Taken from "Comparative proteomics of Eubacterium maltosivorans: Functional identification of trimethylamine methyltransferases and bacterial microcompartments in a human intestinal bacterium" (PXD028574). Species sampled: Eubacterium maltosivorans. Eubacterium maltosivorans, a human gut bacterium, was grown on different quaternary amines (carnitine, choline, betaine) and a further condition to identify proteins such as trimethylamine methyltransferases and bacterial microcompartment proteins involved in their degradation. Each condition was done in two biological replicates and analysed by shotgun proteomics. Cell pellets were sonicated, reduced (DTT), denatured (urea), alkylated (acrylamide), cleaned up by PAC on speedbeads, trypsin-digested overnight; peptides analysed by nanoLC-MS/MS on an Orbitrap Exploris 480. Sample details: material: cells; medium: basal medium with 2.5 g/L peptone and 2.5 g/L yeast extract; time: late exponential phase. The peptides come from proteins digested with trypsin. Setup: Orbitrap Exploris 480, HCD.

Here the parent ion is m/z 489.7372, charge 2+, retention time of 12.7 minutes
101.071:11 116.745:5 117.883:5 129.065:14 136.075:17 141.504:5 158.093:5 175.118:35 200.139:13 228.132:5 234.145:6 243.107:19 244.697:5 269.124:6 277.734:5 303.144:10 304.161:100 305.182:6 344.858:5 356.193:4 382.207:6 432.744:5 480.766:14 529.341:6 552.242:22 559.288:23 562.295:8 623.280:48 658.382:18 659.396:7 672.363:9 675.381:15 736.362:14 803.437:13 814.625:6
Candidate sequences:
  GANLAEM(ox)TR | confident
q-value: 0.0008
Source protein: Pyruvate, phosphate dikinase (CPZ25_001755, A0A4V1GLK3)
Taxon: Eubacterium maltosivorans
Residues the ladder does not order: G1-A2, E6-T8
Peaks accounted for: [(175.118, "y1"), (552.242, "y4"), (623.280, "y5"), (736.362, "y6"), (129.065, "b2"), (243.107, "b3"), (356.193, "b4"), (158.093, "y1-NH3"), (672.363, "y6-CH4SO"), (101.071, "a2")]